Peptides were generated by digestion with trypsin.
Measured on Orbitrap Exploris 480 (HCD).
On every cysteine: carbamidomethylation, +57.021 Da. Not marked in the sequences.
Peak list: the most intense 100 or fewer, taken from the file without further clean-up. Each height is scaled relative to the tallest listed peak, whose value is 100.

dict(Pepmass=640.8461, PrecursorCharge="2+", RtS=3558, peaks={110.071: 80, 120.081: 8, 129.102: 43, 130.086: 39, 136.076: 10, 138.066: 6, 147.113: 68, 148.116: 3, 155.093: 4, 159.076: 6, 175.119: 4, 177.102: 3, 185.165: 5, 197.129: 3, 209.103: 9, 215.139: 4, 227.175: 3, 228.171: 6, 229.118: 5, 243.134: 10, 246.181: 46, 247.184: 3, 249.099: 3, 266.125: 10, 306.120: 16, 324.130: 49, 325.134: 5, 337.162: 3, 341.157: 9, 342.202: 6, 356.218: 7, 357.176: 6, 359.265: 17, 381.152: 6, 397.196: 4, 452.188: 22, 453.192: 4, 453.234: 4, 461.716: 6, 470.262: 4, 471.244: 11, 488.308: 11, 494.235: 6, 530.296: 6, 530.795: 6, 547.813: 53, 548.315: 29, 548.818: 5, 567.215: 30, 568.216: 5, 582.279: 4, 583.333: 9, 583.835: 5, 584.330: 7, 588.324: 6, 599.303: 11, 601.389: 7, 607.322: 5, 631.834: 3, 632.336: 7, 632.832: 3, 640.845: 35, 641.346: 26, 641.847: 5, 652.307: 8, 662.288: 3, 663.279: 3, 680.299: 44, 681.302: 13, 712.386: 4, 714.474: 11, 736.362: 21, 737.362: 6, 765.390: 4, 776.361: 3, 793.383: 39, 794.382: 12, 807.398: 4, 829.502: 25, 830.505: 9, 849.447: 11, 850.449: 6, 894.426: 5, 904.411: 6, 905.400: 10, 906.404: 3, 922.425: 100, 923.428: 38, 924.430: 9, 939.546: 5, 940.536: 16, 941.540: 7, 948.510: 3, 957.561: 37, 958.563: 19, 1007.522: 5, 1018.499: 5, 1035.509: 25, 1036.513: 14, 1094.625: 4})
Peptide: DAHQDLLEIVK
Match confidence: very high, 99%
Modifications: none; Chemical formula: C56H93N15O19; Error: +0.3 ppm; Neutral mass: 1279.678 Da
Explained peaks:
| m/z | ion |
|---|---|
| 147.113 | y1 |
| 246.181 | y2 |
| 359.265 | y3 |
| 488.308 | y4 |
| 601.389 | y5 |
| 714.474 | y6 |
| 829.502 | y7 |
| 957.561 | y8 |
| 1094.625 | y9 |
| 547.813 | y9++ |
| 583.333 | y10++ |
| 324.130 | b3 |
| 452.188 | b4 |
| 567.215 | b5 |
| 680.299 | b6 |
| 793.383 | b7 |
| 397.196 | b7++ |
| 922.425 | b8 |
| 461.716 | b8++ |
| 1035.509 | b9 |
| 129.102 | y1-H2O |
| 130.086 | y1-NH3 |
| 228.171 | y2-H2O |
| 939.546 | y8-H2O |
| 940.536 | y8-NH3 |
| 306.120 | b3-H2O |
| 662.288 | b6-H2O |
| 663.279 | b6-NH3 |
| 776.361 | b7-NH3 |
| 904.411 | b8-H2O |
| 905.400 | b8-NH3 |
| 159.076 | a2 |
| 652.307 | a6 |
| 765.390 | a7 |
| 894.426 | a8 |
| 1007.522 | a9 |
| 631.834 | p-H2O++ |
| 632.336 | p-NH3++ |
| 640.845 | p++ |
| 209.103 | int(AH) |
| 215.139 | int(LE-CO) |
| 227.175 | int(LL) |
| 229.118 | int(DL) |
| 243.134 | int(LE) |
| 266.125 | int(HQ) |
| 337.162 | int(AHQ) |
| 342.202 | int(DLL) |
| 356.218 | int(LLE) |
| 357.176 | int(QDL) |
| 381.152 | int(HQD) |
| 470.262 | int(QDLL) |
| 471.244 | int(DLLE) |
| 494.235 | int(HQDL) |
| 110.071 | imm(H) |
| 148.116 | y1 iso1 |
| 247.184 | y2 iso1 |
| 325.134 | b3 iso1 |
| 453.192 | b4 iso1 |
| 548.315 | y9++ iso1 |
| 548.818 | y9++ iso2 |
| 568.216 | b5 iso1 |
| 583.835 | y10++ iso1 |
| 632.832 | p-NH3++ iso1 |
| 641.346 | p++ iso1 |
| 641.847 | p++ iso2 |
| 681.302 | b6 iso1 |
| 794.382 | b7 iso1 |
| 830.505 | y7 iso1 |
| 906.404 | b8-NH3 iso1 |
| 923.428 | b8 iso1 |
| 924.430 | b8 iso2 |
| 941.540 | y8-NH3 iso1 |
| 958.563 | y8 iso1 |
| 1036.513 | b9 iso1 |